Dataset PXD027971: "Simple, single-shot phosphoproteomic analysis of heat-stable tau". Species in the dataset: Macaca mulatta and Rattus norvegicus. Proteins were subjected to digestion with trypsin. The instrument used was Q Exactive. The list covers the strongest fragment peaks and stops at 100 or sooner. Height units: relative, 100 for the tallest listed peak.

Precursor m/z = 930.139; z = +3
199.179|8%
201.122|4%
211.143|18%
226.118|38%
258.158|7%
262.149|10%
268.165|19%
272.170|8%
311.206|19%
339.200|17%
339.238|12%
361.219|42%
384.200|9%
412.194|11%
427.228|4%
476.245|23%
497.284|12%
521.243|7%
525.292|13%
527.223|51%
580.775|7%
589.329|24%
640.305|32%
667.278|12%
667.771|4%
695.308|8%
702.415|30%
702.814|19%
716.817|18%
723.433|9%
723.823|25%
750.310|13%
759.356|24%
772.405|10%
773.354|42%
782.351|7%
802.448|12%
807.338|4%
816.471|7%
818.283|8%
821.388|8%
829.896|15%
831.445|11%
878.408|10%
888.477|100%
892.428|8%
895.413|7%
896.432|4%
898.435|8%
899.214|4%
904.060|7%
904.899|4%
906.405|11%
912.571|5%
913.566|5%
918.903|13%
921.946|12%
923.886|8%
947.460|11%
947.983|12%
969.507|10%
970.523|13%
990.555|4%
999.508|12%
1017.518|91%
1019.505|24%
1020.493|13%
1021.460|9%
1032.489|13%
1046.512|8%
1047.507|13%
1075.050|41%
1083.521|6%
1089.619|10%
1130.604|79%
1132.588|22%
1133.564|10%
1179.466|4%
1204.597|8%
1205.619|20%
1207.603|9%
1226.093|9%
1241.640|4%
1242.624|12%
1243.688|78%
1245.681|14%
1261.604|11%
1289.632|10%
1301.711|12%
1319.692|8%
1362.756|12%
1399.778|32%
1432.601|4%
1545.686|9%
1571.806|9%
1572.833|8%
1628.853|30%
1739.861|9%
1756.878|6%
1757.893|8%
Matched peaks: 262.149 is y2 +SR, 361.219 is y3 +V, 476.245 is y4 +D, 589.329 is y5 +I, 702.415 is y6 +L, 831.445 is y7 +E, 888.477 is y8 +G, 1017.518 is y9 +E, 1130.604 is y10 +L, 1243.688 is y11 +L, 1399.778 is y13 +GV, 1571.806 is y15 +GD, 1628.853 is y16 +G, 1756.878 is y17 +Q, 1075.050 is y21(2+), 1289.632 is y25(2+), 211.143 is b2 +LP, 268.165 is b3 +G, 339.200 is b4 +A, 640.305 is b6 +WD, 895.413 is b9 +PSA, 1032.489 is b10 +H, 580.775 is b11(2+) +Q, 695.308 is b14(2+) +GGD, 723.823 is b15(2+) +G, 1545.686 is b16 +V, 773.354 is b16(2+), 829.896 is b17(2+) +L, 999.508 is y9-H2O, 1739.861 is y17-NH3, 821.388 is b17-NH3(2+), 311.206 is a4, 226.118 is int. PGA, 412.194 is int. PGAW, 521.243 is int. PSAHQ, 527.223 is int. PGAWD, 1757.893 is y17 13C
ID: LPGAWDPSAHQGGDGVLLEGELIDVSR 99%
Molecular formula: C122H190N34O41; Calculated monoisotopic mass: 2787.3828 Da; Bond coverage: 20 of 26